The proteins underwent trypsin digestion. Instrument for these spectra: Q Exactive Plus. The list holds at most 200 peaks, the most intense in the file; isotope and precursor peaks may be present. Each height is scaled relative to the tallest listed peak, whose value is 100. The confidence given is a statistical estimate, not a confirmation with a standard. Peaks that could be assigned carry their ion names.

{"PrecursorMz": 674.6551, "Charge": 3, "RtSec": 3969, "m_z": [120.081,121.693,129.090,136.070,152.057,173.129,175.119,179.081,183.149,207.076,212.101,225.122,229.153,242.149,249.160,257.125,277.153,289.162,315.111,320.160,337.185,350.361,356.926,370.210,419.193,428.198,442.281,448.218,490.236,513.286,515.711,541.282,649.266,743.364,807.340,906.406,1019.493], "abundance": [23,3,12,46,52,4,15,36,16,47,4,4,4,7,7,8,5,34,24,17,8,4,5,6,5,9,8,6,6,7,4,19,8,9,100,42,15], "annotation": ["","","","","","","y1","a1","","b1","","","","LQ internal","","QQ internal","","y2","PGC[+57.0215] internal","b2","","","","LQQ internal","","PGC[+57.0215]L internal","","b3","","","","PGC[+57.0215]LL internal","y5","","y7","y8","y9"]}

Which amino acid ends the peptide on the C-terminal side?
Arginine (R).

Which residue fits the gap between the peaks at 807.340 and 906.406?
Peak-to-peak difference 99.066; matches valine (V), residue mass 99.068.

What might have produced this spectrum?
[+43.0058]-YLQQPGC[+57.0215]LLVGTNMDNR
Confidence in the match: probable, 85%

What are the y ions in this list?
y1, y2, y5, y7, y8 and y9.

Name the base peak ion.
Peak at m/z 807.340, assigned y7: the last 7 residues (GTNMDNR), charge 1+.